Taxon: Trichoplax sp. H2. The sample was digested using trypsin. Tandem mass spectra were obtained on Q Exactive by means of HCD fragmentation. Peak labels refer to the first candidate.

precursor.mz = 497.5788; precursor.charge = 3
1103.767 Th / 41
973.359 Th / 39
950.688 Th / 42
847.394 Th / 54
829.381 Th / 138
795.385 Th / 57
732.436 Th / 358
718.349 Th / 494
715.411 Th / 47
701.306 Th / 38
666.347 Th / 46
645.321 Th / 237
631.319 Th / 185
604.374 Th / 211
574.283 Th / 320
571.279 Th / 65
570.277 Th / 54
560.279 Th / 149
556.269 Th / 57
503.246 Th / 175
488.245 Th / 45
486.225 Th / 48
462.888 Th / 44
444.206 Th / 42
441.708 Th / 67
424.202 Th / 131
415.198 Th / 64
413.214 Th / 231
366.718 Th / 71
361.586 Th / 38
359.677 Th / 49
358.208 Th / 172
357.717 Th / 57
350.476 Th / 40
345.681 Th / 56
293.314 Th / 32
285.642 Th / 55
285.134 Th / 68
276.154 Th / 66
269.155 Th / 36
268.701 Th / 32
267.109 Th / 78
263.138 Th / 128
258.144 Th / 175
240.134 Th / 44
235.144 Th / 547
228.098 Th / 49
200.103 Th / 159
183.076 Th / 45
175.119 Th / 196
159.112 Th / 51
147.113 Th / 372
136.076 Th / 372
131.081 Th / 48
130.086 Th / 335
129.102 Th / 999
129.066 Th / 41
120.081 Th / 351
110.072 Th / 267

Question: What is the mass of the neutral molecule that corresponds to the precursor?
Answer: 1489.715 Da; that is (m/z − 1.00728) times 3.

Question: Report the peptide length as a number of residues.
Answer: 14 amino acid residues.

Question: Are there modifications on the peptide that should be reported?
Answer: No, nothing to report.

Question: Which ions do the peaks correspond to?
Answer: {"110.072": "Imm-H", "120.081": "Imm-F", "129.102": "y1-H2O+", "130.086": "y1-NH3+", "147.113": "y1+", "200.103": "int(AQ)", "258.144": "y2-H2O+", "267.109": "int(HE)", "276.154": "y2+", "285.134": "int(FH)", "359.677": "y6++", "413.214": "y3+", "415.198": "y7-NH3++", "486.225": "b5-NH3+", "503.246": "b5+", "556.269": "b6-H2O+", "560.279": "y4+", "574.283": "b6+", "631.319": "y5+", "645.321": "b7+", "718.349": "y6+", "829.381": "y7-NH3+"}

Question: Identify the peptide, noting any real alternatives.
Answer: KSSAEAAQSAFHEK, 99%

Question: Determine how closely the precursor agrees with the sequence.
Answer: Calculation gives m/z 497.5793, hence an error of -1.0 ppm.